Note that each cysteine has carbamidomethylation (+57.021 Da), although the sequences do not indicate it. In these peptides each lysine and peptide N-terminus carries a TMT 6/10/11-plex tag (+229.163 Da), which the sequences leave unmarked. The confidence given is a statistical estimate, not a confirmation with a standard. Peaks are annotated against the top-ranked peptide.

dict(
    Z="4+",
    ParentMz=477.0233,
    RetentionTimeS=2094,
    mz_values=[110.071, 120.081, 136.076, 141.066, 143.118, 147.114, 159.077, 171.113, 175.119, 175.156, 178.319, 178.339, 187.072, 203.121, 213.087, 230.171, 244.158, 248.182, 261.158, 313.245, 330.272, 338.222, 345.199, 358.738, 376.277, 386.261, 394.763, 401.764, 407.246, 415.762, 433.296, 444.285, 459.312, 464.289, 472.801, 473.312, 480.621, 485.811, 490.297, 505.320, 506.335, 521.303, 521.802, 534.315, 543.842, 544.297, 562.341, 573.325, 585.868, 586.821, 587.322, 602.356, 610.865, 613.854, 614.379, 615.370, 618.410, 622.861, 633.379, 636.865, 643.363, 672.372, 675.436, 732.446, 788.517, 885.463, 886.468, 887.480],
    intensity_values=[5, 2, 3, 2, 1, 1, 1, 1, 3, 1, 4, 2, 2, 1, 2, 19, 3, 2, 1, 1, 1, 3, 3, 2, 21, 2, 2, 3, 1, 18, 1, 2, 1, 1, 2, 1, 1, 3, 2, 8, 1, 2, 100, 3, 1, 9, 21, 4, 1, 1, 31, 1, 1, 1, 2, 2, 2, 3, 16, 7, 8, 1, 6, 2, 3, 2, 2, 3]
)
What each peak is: y1 +K (376.277); y2 +E (505.320); y3 +G (562.341); y4 +A (633.379); y5 +V (732.446); b2^2+ +EK (358.738); b3^2+ +N (415.762); b4^2+ +P (464.289); b5^2+ +D (521.802); b6^2+ +M (587.322); b8^2+ +VA (672.372); y2-H2O^2+ (244.158); y4-H2O (615.370); b3-NH3^2+ (407.246); internal-VA-CO (143.118); internal-GE-CO (159.077); internal-VA (171.113); internal-GE (187.072); internal-PD (213.087); cleaved tag (230.171)
Suggested sequence: EKNPDMVAGEK
Probability correct: 0.99
Modifications: only the fixed ones; Theoretical neutral mass: 1904.0646 Da; Error: -0.3 ppm; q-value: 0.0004; Source protein: Eukaryotic translation initiation factor 2 subunit 2 (EIF2S2, P20042); Protein's organism: Homo sapiens; Observed mass: 1904.064 Da

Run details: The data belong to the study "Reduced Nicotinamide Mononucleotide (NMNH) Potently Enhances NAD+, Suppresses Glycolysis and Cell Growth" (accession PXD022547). Sample from Homo sapiens. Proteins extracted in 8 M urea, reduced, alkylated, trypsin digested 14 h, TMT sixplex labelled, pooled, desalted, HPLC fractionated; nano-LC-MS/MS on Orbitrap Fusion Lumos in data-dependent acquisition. Conditions of this sample: material: cultured cells. enzyme=trypsin. Instrument: Orbitrap Fusion Lumos, HCD.